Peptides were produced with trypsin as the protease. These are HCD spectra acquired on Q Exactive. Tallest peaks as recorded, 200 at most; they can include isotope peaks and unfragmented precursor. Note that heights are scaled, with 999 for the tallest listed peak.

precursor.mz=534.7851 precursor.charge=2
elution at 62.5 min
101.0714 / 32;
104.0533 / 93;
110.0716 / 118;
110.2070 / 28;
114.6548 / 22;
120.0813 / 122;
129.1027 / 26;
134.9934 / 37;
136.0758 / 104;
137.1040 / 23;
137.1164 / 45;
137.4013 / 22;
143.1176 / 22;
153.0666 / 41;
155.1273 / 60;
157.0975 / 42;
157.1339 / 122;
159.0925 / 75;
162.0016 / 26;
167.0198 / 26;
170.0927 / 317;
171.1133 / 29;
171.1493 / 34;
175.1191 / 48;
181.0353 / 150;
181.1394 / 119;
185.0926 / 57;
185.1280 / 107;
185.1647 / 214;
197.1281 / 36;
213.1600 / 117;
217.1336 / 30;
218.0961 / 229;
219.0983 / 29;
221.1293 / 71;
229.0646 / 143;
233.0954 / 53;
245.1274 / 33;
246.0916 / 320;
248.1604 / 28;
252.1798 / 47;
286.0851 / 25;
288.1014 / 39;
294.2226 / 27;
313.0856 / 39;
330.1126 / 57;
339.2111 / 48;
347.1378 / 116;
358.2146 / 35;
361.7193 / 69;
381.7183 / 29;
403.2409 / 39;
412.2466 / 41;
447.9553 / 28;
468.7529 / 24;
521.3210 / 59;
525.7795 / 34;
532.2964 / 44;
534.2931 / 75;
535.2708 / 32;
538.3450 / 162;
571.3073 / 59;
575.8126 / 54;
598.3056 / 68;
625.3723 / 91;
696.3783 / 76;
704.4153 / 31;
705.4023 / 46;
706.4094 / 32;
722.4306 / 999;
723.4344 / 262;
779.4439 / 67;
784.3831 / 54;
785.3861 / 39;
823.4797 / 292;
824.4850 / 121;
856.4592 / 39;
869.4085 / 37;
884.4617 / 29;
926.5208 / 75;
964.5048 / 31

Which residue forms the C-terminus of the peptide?
Arginine, symbol R.

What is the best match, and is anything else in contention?
NMTPSPFLR[Label:13C(6)]
Posterior probability: 99%

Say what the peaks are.
y6 722.4306
b2 246.0916
y7 823.4797
y6 iso1 723.4344
a2 218.0961
y4 538.3450
b2-NH3 229.0646
Imm-F 120.0813
y7 iso1 824.4850
y1 181.1394
b3 347.1378
Imm-M 104.0533
y5 625.3723
y6^2 361.7193
y4-NH3 521.3210
b3-NH3 330.1126
int(PS) 185.0926
int(MT) 233.0954
y6-NH3 705.4023
int(PS-CO) 157.0975
y7^2 412.2466
y7-H2O^2 403.2409
int(PFL) 358.2146
parent-H2O^2 525.7795
int(PF) 245.1274
y6-NH3 iso1 706.4094
y6-H2O 704.4153
int(PF-CO) 217.1336
a2 iso1 219.0983
y2 294.2226
y8-H2O^2 468.7529

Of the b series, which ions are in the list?
b2 and b3.

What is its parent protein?
Small ribosomal subunit protein mS25 (MRPS25, P82663), residues 69 to 77.

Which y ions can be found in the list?
y1, y2, y4, y5, y6 and y7.